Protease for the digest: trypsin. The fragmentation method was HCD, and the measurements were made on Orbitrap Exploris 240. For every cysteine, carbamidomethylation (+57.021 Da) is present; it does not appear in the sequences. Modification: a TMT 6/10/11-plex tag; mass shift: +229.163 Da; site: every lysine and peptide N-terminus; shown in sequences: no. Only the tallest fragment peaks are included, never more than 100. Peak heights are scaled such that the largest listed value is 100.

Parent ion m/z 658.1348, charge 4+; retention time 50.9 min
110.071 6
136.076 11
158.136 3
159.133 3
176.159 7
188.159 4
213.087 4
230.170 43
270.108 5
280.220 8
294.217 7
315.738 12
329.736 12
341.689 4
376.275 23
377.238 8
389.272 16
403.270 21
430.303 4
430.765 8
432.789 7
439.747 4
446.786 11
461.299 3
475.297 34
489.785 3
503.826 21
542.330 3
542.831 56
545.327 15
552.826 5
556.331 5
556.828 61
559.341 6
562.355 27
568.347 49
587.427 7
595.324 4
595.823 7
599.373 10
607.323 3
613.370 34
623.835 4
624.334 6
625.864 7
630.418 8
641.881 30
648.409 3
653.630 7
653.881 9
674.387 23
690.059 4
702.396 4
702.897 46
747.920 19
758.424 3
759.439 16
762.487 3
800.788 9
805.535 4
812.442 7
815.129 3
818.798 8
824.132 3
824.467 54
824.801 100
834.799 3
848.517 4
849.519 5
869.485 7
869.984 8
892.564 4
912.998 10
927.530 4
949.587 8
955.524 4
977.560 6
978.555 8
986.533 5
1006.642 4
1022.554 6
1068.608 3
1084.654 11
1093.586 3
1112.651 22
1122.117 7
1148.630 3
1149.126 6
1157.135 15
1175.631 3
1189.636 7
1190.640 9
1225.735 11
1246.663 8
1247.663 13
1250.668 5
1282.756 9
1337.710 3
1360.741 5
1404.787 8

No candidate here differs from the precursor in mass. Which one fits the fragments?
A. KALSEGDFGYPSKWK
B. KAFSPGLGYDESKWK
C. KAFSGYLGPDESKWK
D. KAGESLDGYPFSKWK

Candidate C: KAFSGYLGPDESKWK.

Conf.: firm, 99%
Assignments: 136.076 -> Imm-Y; 213.087 -> int PD; 230.170 -> whole tag; 270.108 -> int GPD; 294.217 -> b1(2+); 329.736 -> b2(2+); 376.275 -> y1; 403.270 -> b3(2+); 446.786 -> b4(2+); 475.297 -> b5(2+); 503.826 -> y4(2+); 545.327 -> y2-NH3; 556.828 -> b6(2+); 559.341 -> y5-H2O(2+); 562.355 -> y2; 568.347 -> y5(2+); 587.427 -> b1; 613.370 -> b7(2+); 625.864 -> y6(2+); 641.881 -> b8(2+); 653.630 -> precursor-H2O(4+); 653.881 -> precursor-NH3(4+); 674.387 -> y7(2+); 690.059 -> b13(3+); 702.897 -> y8(2+); 747.920 -> b10(2+); 759.439 -> y9(2+); 805.535 -> b3; 812.442 -> b11(2+); 869.485 -> y11(2+); 869.984 -> y11(2+)+i; 892.564 -> b4; 912.998 -> y12(2+); 949.587 -> b5; 986.533 -> y13(2+); 1006.642 -> y4; 1084.654 -> a6; 1112.651 -> b6; 1225.735 -> b7; 1282.756 -> b8; 1404.787 -> y8